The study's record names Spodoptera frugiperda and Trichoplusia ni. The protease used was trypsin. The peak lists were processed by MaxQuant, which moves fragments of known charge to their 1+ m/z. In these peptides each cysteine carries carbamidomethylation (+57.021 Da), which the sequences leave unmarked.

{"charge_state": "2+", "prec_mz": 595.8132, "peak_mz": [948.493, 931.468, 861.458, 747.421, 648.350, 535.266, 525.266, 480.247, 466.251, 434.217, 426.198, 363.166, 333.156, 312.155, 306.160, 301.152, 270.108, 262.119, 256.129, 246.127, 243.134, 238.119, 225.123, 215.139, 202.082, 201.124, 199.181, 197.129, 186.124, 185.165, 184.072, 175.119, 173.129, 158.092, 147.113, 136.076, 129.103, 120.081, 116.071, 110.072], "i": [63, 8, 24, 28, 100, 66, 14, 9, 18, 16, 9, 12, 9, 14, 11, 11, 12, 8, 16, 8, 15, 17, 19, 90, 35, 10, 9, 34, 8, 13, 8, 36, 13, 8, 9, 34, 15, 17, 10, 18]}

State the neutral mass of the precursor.
Take the m/z, subtract 1.00728, multiply what remains by 2, and you get 1189.612 Da.

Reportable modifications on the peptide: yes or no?
Modifications to report: none.

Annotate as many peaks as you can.
- 175.119: y1
- 306.160: y2
- 434.217: y3
- 535.266: y4
- 648.350: y5
- 747.421: y6
- 861.458: y7
- 948.493: y8
- 243.134: b2
- 158.092: y1-NH3
- 931.468: y8-NH3
- 225.123: b2-H2O
- 312.155: b3-H2O
- 426.198: b4-H2O
- 525.266: b5-H2O
- 215.139: a2
- 173.129: int. LS-CO
- 184.072: int. SN-H2O
- 201.124: int. LS
- 202.082: int. SN
- 301.152: int. SNV

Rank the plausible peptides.
ELSNVLTQMR
Probability: 0.99

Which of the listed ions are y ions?
y1, y2, y3, y4, y5, y6, y7 and y8.

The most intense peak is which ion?
That peak, m/z 648.350, is y5: the last 5 residues (LTQMR), charge 1+.

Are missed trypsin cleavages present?
No site was missed.

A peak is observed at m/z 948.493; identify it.
m/z 948.493, ion y8, the last 8 residues (SNVLTQMR), charge 1+.